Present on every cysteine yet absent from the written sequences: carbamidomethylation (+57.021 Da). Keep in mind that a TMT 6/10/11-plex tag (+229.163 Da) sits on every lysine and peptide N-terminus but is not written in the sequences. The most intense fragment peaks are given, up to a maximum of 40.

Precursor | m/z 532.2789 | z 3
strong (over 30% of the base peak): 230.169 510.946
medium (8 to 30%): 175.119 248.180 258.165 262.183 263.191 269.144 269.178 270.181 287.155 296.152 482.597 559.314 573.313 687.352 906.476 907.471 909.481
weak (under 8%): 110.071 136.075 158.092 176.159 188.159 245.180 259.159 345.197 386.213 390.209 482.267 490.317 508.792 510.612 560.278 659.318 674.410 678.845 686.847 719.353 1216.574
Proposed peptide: EGNEKEM[Oxidation]QR (0.90)
Modifications: oxidation on M7
Elemental formula: C59[13C]8H113N17[15N]2O23S
Matched intensity: 39%
Backbone bonds with an ion: 4 of 8
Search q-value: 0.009
Protein: Phosphatidylinositol 3-kinase regulatory subunit beta (Pik3r2, O08908)
Observed mass: 1593.815 Da
Ions assigned: y1-NH3 = 158.092, y1 = 175.119, whole tag = 230.169, y3-CH4SO = 386.213, b5++ = 508.792, parent-CH4SO+++ = 510.946, b6++ = 573.313, b4 = 659.318

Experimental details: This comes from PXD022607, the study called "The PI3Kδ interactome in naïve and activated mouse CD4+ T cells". The analysed material came from Mus musculus. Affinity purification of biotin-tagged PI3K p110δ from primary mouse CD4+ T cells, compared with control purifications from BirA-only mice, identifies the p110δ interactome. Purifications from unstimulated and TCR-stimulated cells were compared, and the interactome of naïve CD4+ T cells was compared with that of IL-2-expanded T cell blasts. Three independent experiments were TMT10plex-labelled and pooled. Conditions of this sample: material: CD4+ T cell blasts; extract: streptavidin affinity purification; mixed: p110δ-AviTag vs control pull-down, unstimulated vs TCR-stimulated. Peptides were produced with trypsin as the protease. The instrument in this experiment was Q Exactive Plus; ions were fragmented by HCD.